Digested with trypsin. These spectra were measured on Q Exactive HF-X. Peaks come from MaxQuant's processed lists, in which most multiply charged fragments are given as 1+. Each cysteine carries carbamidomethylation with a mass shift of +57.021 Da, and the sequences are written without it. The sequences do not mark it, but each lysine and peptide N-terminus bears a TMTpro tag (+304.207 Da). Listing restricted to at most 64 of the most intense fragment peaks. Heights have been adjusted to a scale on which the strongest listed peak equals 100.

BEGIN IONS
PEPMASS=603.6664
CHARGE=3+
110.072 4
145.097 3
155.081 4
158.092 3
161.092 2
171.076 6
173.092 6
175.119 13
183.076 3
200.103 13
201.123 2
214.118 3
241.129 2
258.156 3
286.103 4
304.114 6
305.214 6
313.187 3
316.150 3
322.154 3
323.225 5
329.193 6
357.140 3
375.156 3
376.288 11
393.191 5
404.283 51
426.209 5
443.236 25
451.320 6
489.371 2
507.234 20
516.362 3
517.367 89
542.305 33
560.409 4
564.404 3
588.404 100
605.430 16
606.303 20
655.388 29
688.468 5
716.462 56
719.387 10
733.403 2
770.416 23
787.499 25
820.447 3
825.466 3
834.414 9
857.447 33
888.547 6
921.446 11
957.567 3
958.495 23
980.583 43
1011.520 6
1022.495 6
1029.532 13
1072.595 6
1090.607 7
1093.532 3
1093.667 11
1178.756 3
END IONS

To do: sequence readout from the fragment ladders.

A neutral mass of 1807.977 Da follows from the precursor at m/z 603.6664 with charge 3+.

From a start of water plus a proton (19.018), the y ions read from the C-terminal end:
y1 175.119: +156.101 = R
y2 322.154: +147.035 = M(+15.99)
y3 393.191: +71.037 = A
y4 507.234: +114.043 = N
y5 606.303: +99.069 = V
y6 719.387: +113.084 = L/I
y7 834.414: +115.027 = D
y8 921.446: +87.032 = S
y9 1022.495: +101.049 = T
y10 1093.532: +71.037 = A
Delta mass, final y ion to intact peptide (MH+): 715.45 = a gap that this step does not resolve

b series, N-terminal residue first, counted from a proton (1.007):
b1 404.283: +403.276 = V with the terminal +304.21
b2 517.367: +113.084 = L/I
b3 588.404: +71.037 = A
b4 716.462: +128.058 = Q
b5 787.499: +71.037 = A
b6 888.547: +101.048 = T
b8 1090.607: +202.060 = a gap consistent with A + M, or D + S

With a calculated mass of 1807.979 Da, VLAQATSDLVNAM[Oxidation]R is the matched peptide. The ladders do not distinguish L from I.

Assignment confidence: high, 99%
Identified fragments: 175.119 y1 +R; 322.154 y2 +M[Oxidation]; 393.191 y3 +A; 507.234 y4 +N; 606.303 y5 +V; 719.387 y6 +L; 834.414 y7 +D; 921.446 y8 +S; 1022.495 y9 +T; 1093.532 y10 +A; 404.283 b1 +V; 517.367 b2 +L; 588.404 b3 +A; 716.462 b4 +Q; 787.499 b5 +A; 888.547 b6 +T; 1090.607 b8 +SD; 158.092 y1-NH3; 258.156 y2-CH4SO; 329.193 y3-CH4SO; 443.236 y4-CH4SO; 542.305 y5-CH4SO; 655.388 y6-CH4SO; 770.416 y7-CH4SO; 857.447 y8-CH4SO; 958.495 y9-CH4SO; 1029.532 y10-CH4SO; 957.567 b7-H2O; 1072.595 b8-H2O; 376.288 a1; 489.371 a2; 560.409 a3; 688.468 a4; 145.097 int(AT-CO); 155.081 int(AT-H2O); 173.092 int(AT); 200.103 int(AQ); 214.118 int(VN); 286.103 int(TSD-H2O); 304.114 int(TSD); 313.187 int(LAQ); 316.150 int(SDL); 305.214 tag ion